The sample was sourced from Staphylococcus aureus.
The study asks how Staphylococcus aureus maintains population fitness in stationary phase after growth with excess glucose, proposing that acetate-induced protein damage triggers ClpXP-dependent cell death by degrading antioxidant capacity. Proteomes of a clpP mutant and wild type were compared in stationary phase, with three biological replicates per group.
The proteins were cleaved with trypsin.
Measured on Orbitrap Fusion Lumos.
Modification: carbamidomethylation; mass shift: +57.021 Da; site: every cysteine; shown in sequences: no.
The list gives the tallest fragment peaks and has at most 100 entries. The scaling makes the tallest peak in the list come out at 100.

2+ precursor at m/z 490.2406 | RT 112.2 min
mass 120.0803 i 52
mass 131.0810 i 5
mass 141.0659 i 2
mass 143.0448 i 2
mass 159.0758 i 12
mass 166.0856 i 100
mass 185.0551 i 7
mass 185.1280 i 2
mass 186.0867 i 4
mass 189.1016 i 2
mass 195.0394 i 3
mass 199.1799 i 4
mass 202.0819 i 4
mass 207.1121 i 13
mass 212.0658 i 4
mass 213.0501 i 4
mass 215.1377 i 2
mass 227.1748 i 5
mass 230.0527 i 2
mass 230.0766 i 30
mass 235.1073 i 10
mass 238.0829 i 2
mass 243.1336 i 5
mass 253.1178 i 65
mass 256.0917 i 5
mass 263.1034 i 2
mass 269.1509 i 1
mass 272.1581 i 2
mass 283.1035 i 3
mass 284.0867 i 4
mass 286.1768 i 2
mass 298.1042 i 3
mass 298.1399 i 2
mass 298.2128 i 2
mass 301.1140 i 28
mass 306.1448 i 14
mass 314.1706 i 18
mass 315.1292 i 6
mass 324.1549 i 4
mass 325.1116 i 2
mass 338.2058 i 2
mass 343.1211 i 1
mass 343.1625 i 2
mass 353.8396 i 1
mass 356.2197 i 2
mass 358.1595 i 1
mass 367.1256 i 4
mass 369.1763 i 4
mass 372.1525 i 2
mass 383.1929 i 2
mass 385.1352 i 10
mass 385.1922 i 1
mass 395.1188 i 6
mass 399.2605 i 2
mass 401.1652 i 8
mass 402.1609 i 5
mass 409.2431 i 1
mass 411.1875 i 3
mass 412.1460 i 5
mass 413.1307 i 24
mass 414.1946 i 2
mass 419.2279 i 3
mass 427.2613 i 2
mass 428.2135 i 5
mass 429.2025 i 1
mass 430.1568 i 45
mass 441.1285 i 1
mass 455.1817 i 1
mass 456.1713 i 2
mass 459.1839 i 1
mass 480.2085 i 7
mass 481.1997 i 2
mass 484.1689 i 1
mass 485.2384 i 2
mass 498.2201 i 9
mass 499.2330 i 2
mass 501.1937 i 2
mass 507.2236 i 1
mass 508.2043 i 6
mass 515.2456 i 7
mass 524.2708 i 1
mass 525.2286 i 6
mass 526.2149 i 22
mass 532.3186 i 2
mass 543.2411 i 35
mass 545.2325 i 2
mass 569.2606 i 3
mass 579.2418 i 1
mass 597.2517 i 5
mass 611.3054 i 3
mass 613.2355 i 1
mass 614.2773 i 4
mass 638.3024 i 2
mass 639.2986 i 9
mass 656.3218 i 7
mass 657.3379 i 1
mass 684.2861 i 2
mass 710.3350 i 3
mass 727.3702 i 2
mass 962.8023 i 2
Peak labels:
F immonium: 120.0803
AS-CO internal: 131.0810
AS-H2O internal: 141.0659
AS internal: 159.0758
y1: 166.0856
IA internal: 185.1280
NA internal: 186.0867
LI-CO internal: 199.1799
a2: 202.0819
b2-H2O: 212.0658
b2-NH3: 213.0501
EL-CO internal: 215.1377
LI internal: 227.1748
b2: 230.0766
y2-H2O: 235.1073
EL internal: 243.1336
y2: 253.1178
IAS internal: 272.1581
b3-H2O: 283.1035
b3-NH3: 284.0867
LIA internal: 298.2128
b3: 301.1140
y3-H2O: 306.1448
AEL internal: 314.1706
NAE internal: 315.1292
y3: 324.1549
ELI-H2O internal: 338.2058
ELI internal: 356.2197
a4: 402.1609
b4-H2O: 412.1460
b4-NH3: 413.1307
y4-H2O: 419.2279
NAEL internal: 428.2135
b4: 430.1568
a5: 515.2456
b5-H2O: 525.2286
b5-NH3: 526.2149
b5: 543.2411
b6-NH3: 639.2986
b6: 656.3218
b7-NH3: 710.3350
Sequence: DNAELIASF - very high
Elemental formula: C43H66N10O16; Precursor mass error: +0.8 ppm; Termini: one end was not made by the enzyme; Residues whose order the peaks leave open: D1-N2